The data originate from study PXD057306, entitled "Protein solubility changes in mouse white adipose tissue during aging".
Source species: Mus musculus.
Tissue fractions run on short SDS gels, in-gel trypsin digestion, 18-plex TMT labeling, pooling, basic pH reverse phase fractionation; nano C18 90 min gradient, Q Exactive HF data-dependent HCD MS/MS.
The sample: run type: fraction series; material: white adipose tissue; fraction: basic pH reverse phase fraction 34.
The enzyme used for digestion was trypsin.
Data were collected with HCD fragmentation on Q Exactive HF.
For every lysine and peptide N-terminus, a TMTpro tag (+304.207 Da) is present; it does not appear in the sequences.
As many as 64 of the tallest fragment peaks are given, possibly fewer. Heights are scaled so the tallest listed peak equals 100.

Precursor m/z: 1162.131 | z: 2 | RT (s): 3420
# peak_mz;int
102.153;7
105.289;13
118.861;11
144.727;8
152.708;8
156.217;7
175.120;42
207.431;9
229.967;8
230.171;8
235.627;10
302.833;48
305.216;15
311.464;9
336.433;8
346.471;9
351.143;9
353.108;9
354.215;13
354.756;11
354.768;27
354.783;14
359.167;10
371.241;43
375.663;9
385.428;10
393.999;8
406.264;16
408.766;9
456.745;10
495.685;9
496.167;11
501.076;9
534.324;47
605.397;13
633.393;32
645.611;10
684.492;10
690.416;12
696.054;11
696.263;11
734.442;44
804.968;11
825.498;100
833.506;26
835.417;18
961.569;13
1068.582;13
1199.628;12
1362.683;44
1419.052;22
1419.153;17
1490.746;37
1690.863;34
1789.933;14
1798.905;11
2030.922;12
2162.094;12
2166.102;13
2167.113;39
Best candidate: TQVTVQYMQDNGAVIPVR (near certain)
Modified residues: only the fixed ones | Calculated mass: 2322.2327 Da | Share of listed intensity explained: 52% | Backbone bonds with an ion: 11 of 17 | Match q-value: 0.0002 | Source protein: S-adenosylmethionine synthase isoform type-1 (Mat1a, Q91X83) | Residues: 183-200
Annotated peaks: y1 175.120; intact tag 305.216; y3-NH3 354.215; y3 371.241; b1 406.264; b2 534.324; a3 605.397; b3 633.393; b4 734.442; y8 825.498; b5 833.506; b6 961.569; y10 1068.582; y11 1199.628; y12 1362.683; y13 1490.746; y15 1690.863; y16 1789.933